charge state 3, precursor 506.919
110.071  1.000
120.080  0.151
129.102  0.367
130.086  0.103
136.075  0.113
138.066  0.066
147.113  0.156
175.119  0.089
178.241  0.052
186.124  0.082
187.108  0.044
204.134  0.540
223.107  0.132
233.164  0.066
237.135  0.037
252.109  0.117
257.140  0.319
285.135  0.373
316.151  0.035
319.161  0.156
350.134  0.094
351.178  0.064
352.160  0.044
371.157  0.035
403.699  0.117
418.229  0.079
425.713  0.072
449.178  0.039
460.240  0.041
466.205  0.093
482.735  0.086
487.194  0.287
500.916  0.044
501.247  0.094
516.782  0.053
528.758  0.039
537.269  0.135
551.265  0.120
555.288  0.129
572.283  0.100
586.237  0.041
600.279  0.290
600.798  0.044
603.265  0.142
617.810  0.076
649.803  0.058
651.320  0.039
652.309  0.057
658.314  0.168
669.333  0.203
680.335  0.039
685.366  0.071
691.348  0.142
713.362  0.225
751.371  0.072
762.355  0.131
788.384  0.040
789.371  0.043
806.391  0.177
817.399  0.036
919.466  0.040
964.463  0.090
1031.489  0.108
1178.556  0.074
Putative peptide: HFSDILHNHVDGK (99%)
Mods: none
Elemental formula: C67H99N21O20
Protein's organism: Prevotella intermedia
Residues the ladder does not order: S3-D4
Peak identities: 147.113 (y1) | 204.134 (y2) | 319.161 (y3) | 418.229 (y4) | 555.288 (y5) | 669.333 (y6) | 806.391 (y7) | 403.699 (y7++) | 919.466 (y8) | 460.240 (y8++) | 516.782 (y9++) | 617.810 (y11++) | 691.348 (y12++) | 285.135 (b2) | 487.194 (b4) | 600.279 (b5) | 713.362 (b6) | 425.713 (b7++) | 964.463 (b8) | 482.735 (b8++) | 551.265 (b9++) | 600.798 (b10++) | 658.314 (b11++) | 129.102 (y1-H2O) | 130.086 (y1-NH3) | 186.124 (y2-H2O) | 187.108 (y2-NH3) | 651.320 (y6-H2O) | 652.309 (y6-NH3) | 788.384 (y7-H2O) | 789.371 (y7-NH3) | 649.803 (b11-NH3++) | 257.140 (a2) | 572.283 (a5) | 685.366 (a6) | 500.916 (parent-H2O+++) | 501.247 (parent-NH3+++) | 237.135 (int. HV) | 252.109 (int. HN) | 316.151 (int. SDI) | 350.134 (int. FSD) | 351.178 (int. NHV) | 352.160 (int. HVD) | 466.205 (int. NHVD) | 110.071 (immonium H) | 120.080 (immonium F)

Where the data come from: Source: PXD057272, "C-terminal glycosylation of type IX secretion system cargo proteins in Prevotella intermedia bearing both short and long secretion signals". The material is from Prevotella intermedia ATCC 25611 = DSM 20706. Recorded for this sample: strain: ATCC 25611; medium: brain-heart infusion and tryptic soy broth with hemin, vitamin K and cysteine; time: 24 h growth. enzyme=trypsin. MS used: Orbitrap Fusion Lumos.